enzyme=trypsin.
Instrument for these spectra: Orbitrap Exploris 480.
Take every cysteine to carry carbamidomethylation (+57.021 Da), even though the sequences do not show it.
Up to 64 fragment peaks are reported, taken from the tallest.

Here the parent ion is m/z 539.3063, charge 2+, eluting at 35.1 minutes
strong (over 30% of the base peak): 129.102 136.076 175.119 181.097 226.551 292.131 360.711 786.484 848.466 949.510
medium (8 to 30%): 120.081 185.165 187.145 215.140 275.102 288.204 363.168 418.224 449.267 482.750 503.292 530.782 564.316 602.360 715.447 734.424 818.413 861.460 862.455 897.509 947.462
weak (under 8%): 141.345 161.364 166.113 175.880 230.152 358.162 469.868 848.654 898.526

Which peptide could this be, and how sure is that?
KTNGIFELR (0.98)

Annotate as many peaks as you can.
175.119 is y1; 949.510 is y8; 848.466 is y7; 503.292 is int(IFEL); 120.081 is F immonium; 288.204 is y2; 734.424 is y6; 564.316 is y4; 230.152 is b2